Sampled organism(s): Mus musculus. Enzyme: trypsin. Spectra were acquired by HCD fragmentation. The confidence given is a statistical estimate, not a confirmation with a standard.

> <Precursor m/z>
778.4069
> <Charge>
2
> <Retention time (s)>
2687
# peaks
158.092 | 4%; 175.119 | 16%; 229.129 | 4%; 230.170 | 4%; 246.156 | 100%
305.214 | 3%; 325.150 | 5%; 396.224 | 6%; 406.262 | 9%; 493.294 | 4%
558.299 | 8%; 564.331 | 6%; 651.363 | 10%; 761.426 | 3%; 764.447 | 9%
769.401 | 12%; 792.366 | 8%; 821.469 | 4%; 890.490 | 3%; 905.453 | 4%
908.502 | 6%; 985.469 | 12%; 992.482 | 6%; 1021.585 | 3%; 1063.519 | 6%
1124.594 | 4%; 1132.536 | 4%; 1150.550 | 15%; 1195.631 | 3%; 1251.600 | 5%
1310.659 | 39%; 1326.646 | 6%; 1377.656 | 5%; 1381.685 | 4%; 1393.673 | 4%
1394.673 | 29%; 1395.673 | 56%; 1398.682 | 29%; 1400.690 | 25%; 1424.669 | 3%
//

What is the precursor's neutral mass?
First m/z − 1.00728, then × 2: 1554.799 Da.

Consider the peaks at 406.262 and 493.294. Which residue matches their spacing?
A difference of 87.032 is observed; it matches serine (S), residue mass 87.032.

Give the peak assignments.
158.092 is y1-17, 175.119 is y1, 229.129 is y2-17, 246.156 is y2, 305.214 is cleaved tag, 406.262 is b1, 493.294 is b2, 564.331 is b3, 651.363 is b4, 764.447 is b5, 769.401 is p-18^2, 792.366 is y8, 821.469 is b6, 890.490 is b7-18, 905.453 is y9, 908.502 is b7, 992.482 is y10, 1021.585 is b8, 1063.519 is y11, 1124.594 is b9, 1132.536 is y12-18, 1150.550 is y12, 1195.631 is b10, 1310.659 is b11, 1381.685 is b12

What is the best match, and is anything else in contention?
[TMTpro]-TSASIGSLCADAR, 0.99

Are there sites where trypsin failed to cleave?
No.